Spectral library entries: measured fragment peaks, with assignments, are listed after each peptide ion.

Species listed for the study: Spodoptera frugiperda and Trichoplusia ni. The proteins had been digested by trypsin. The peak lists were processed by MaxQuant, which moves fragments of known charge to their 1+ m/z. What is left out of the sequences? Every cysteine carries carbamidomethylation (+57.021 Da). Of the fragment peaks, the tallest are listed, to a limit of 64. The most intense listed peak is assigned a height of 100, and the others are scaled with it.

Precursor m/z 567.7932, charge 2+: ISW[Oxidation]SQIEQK
122.010	2%
129.102	5% y1-H2O
130.086	4% y1-NH3
136.076	6%
147.113	11% y1
149.863	3%
173.129	31% a2
175.087	34%
201.123	18% b2
212.139	3%
232.920	3%
255.076	4%
257.161	4% y2-H2O
258.145	13% y2-NH3
262.120	5% internal-SW[Oxidation]-CO
272.104	4% internal-SW[Oxidation]-H2O
275.172	14% y2
290.113	14% internal-SW[Oxidation]
371.194	5% internal-QIE
386.204	18% y3-H2O
400.156	5%
403.199	4% b3
404.214	21% y3
459.098	3%
487.191	4%
505.205	4% internal-SW[Oxidation]SQ
517.301	15% y4
557.286	3%
618.293	5% b5
628.331	5% y5-NH3
642.292	5%
645.356	12% y5
729.329	3%
732.388	77% y6
916.454	100% y7-H2O
934.465	31% y7
941.815	4%
1003.485	7% y8-H2O
1021.497	98% y8
Confidence: good, 90%